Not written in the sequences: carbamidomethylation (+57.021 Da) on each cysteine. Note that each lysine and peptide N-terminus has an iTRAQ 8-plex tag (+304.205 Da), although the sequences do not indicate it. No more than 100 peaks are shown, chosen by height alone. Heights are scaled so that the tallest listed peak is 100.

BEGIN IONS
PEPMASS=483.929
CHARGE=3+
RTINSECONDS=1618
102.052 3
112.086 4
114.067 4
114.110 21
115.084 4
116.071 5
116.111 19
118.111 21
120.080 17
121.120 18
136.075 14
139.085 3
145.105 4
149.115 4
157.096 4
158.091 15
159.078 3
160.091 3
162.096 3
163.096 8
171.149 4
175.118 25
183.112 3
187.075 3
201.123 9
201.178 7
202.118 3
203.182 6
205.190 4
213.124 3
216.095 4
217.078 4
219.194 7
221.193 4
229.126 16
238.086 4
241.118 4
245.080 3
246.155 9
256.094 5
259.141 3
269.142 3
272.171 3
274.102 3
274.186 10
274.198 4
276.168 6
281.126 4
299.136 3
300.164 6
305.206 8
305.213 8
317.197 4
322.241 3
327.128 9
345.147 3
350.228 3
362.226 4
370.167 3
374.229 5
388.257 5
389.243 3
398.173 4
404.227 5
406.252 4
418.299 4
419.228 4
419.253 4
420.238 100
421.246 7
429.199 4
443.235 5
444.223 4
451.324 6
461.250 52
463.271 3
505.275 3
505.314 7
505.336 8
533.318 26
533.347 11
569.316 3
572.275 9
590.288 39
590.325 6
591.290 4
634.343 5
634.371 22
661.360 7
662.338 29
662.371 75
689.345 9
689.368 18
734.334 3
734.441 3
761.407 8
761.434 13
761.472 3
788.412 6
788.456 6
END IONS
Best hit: DLEVVEGSAAR (99%)
Modifications: only the fixed ones
Monoisotopic mass: 1448.7778 Da
Intensity explained: 60%
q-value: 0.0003
From protein: Myosin light chain kinase, smooth muscle (MYLK, A0ABI7XV90)
Position in protein: 1969-1979
Matched peaks: 175.12 (y1), 246.16 (y2), 317.20 (y3), 404.23 (y4), 461.25 (y5), 590.29 (y6), 689.37 (y7), 788.41 (y8), 420.24 (b1), 533.32 (b2), 662.37 (b3), 761.43 (b4), 158.09 (y1-NH3), 229.13 (y2-NH3), 300.16 (y3-NH3), 443.24 (y5-H2O), 444.22 (y5-NH3), 572.28 (y6-H2O), 505.34 (a2), 634.37 (a3), 216.10 (internal-GSA), 256.09 (internal-EGS-H2O), 274.10 (internal-EGS), 112.09 (Imm-R-NH3), 305.21 (cleaved tag), 114.11 (tag reporter), 116.11 (tag reporter), 118.11 (tag reporter), 121.12 (tag reporter), 591.29 (y6 iso1)

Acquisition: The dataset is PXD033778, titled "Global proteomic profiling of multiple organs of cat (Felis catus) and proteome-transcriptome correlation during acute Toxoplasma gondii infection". The sample was prepared from Felis catus. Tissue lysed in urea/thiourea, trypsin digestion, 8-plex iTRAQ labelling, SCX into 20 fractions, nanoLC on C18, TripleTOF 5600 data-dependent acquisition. Experimental condition: time: 7 days post-infection. Enzymatic digestion was performed using trypsin. Instrument = TripleTOF 5600.